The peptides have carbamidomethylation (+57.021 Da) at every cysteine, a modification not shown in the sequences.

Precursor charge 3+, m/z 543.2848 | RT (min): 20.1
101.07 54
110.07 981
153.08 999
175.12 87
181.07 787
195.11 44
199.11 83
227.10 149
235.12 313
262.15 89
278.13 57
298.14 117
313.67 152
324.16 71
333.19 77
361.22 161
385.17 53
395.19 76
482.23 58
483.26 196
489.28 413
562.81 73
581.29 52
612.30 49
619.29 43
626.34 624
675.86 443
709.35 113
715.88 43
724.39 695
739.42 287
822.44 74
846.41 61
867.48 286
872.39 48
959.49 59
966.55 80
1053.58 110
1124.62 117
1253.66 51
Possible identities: {"[+43.0058]-HPPEASVQIHQVSR": 0.99}
Mods: carbamylation on the N-terminus | Chemical formula: C69H110N24O22 | Theoretical neutral mass: 1626.8227 Da | Error: +6.1 ppm | Share of listed intensity explained: 91% | Measured neutral mass: 1626.833 Da
Interpreted peaks:
101.07 54 imm. Q
110.07 981 imm. H
153.08 999 a1
175.12 87 y1
181.07 787 b1
195.11 44 int PP
199.11 83 int PE-CO
227.10 149 int PE
235.12 313 ?
262.15 89 y2
278.13 57 b2
298.14 117 int PEA
313.67 152 y5++
324.16 71 int PPE
333.19 77 ?
361.22 161 y3
385.17 53 int PEAS
395.19 76 int PPEA
482.23 58 int PPEAS
483.26 196 y13+++
489.28 413 y4
562.81 73 y10++
581.29 52 int PPEASV
612.30 49 int PEASVQ
619.29 43 ?
626.34 624 y5
675.86 443 y12++
709.35 113 ?
715.88 43 y13-NH3++
724.39 695 y13++
739.42 287 y6
822.44 74 ?
846.41 61 ?
867.48 286 y7
872.39 48 b8-NH3
959.49 59 ?
966.55 80 y8
1053.58 110 y9
1124.62 117 y10
1253.66 51 y11

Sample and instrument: Sampled organism(s): Homo sapiens. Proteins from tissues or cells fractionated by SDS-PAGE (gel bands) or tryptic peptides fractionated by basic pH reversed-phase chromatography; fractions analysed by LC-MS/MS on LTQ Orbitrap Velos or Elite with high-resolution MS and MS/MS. Conditions of this sample: clinical group: histologically normal; time: adult; material: platelets; extract: basic reversed-phase peptide fractionation; method: basic reversed-phase fractionation, LTQ Orbitrap Velos; fraction: 18. Proteins were subjected to digestion with trypsin. Fragmentation technique: HCD.